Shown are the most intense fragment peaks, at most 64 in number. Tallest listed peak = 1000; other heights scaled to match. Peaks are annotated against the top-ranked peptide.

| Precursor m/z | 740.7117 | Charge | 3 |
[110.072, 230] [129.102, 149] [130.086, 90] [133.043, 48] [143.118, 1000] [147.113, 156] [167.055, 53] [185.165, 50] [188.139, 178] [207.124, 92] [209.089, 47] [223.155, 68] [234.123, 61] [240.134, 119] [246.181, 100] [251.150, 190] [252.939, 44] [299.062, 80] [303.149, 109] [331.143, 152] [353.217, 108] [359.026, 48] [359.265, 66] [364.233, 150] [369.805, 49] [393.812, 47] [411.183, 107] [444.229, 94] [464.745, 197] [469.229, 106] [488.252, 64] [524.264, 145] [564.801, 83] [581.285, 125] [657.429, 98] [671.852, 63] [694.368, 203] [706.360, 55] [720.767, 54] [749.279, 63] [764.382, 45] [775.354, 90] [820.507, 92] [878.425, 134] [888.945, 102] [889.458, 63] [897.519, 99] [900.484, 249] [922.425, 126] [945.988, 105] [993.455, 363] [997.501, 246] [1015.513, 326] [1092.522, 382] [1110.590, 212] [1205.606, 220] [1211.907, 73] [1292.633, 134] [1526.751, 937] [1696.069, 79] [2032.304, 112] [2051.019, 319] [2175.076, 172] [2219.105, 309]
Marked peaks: 147.113 (y1 +K), 246.181 (y2 +V), 359.265 (y3 +L), 878.425 (y7), 993.455 (y8 +D), 1092.522 (y9 +V), 1205.606 (y10 +L), 1292.633 (y11 +S), 1526.751 (y13 +PH), 888.945 (y15 2+ +HL), 331.143 (b2 +[Carbamidomethyl]-LC[Carbamidomethyl]), 444.229 (b3 +I), 581.285 (b4 +H), 694.368 (b5 +L), 464.745 (b7 2+ +PH), 1015.513 (b8 +S), 564.801 (b9 2+ +L), 671.852 (b11 2+ +VD), 129.102 (y1-H2O), 130.086 (y1-NH3), 997.501 (b8-H2O), 1110.590 (b9-H2O), 922.425 (b15-H2O 2+), 143.118 (a1), 303.149 (a2), 223.155 (IH-CO internal), 251.150 (IH internal), 364.233 (IHL internal), 411.183 (C[Carbamidomethyl]IH internal), 524.264 (C[Carbamidomethyl]IHL internal), 110.072 (immonium H), 133.043 (immonium C(cam))
Call: [Carbamidomethyl]-LC[Carbamidomethyl]IHLPHSLVDEC[Carbamidomethyl]TELVK, 85% or none of these, 15%
Modified residues: carbamidomethylation on the N-terminus, carbamidomethylation on C2 and carbamidomethylation on C13; Calculated monoisotopic mass: 2219.1079 Da; Precursor mass error: +2.4 ppm; Matched intensity: 68%; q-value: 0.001; From protein: Prosaposin isoform X1 (408808, A0A7M7GQ60); Protein positions: 571-588; Species: Apis mellifera

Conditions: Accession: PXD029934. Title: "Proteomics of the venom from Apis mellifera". The origin of the sample is Apis mellifera. The sample: material: crude venom. For digestion, trypsin was used. Mass spectrometer: Q Exactive HF-X.